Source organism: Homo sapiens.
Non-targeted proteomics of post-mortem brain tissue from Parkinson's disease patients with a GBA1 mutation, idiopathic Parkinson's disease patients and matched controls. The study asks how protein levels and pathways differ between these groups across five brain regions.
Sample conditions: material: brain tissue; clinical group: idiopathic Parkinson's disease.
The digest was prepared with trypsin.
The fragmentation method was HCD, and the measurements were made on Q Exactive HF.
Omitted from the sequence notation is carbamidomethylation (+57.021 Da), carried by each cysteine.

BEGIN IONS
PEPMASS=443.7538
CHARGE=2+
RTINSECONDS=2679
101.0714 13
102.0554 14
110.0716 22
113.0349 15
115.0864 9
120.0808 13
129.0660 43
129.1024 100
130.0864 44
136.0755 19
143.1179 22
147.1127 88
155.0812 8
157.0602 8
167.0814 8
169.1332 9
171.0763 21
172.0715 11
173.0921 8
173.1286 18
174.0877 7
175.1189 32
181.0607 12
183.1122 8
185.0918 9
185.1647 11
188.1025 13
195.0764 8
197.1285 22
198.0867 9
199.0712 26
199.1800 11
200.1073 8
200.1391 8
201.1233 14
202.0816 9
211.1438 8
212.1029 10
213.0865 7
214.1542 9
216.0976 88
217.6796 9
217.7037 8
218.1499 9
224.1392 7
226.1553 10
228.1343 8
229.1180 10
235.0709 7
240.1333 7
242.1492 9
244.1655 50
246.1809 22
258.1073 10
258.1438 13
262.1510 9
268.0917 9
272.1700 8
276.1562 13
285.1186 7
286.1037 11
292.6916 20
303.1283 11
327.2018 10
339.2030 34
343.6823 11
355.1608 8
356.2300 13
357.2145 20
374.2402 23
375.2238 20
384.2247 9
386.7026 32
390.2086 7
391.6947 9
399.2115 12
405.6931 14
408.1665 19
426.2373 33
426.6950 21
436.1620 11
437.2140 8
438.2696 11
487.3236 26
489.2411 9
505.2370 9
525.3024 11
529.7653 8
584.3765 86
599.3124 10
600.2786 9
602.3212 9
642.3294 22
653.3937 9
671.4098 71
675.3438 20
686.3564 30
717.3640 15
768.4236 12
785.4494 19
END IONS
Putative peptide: TNSPLQVK [high]
Modified residues: none
Explained intensity: 49%
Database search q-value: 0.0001
Protein's organism: Homo sapiens
Precursor neutral mass: 885.493 Da
Order not shown by the fragments: none
Interpreted peaks: imm. Q = 101.0714, y1-H2O = 129.1024, y1-NH3 = 130.0864, y1 = 147.1127, a2 = 188.1025, b2-H2O = 198.0867, b2-NH3 = 199.0712, b2 = 216.0976, y4^2 = 244.1655, y2 = 246.1809, b3-H2O = 285.1186, b3-NH3 = 286.1037, y5^2 = 292.6916, b3 = 303.1283, y6-H2O^2 = 327.2018, internal PLQ = 339.2030, y3-H2O = 356.2300, y3-NH3 = 357.2145, y3 = 374.2402, y7-H2O^2 = 384.2247, internal SPLQ = 426.2373, internal PLQV = 438.2696, y4 = 487.3236, y5 = 584.3765, y6-H2O = 653.3937, y6 = 671.4098, y7-NH3 = 768.4236, y7 = 785.4494